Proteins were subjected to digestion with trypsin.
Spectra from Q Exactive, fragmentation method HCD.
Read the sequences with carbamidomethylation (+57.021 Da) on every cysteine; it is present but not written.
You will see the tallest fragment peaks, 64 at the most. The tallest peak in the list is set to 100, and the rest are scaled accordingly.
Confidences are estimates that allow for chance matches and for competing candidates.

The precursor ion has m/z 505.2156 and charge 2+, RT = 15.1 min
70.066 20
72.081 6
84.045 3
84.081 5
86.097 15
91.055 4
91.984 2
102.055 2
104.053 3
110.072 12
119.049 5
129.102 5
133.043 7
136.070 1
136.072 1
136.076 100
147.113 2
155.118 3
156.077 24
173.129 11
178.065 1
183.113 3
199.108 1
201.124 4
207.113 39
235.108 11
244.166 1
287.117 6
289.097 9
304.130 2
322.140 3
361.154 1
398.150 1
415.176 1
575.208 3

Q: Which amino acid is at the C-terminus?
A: H = histidine.

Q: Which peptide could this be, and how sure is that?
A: {"YASICQMH": "99%"}

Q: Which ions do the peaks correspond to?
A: imm. Q-NH3 at 84.045, imm. L/I at 86.097, imm. M at 104.053, imm. H at 110.072, imm. C(cam) at 133.043, imm. Y at 136.076, y(1) at 156.077, int(SI-CO) at 173.129, int(SI-H2O) at 183.113, int(SI) at 201.124, a(2) at 207.113, b(2) at 235.108, y(2) at 287.117, int(CQ) at 289.097, b(3)-H2O at 304.130, b(3) at 322.140, int(SIC) at 361.154, y(3)-NH3 at 398.150, y(3) at 415.176, y(4) at 575.208

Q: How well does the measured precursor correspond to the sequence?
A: m/z calculated: 505.2151. Resulting error: +0.9 ppm.

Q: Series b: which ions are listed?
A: b2 and b3.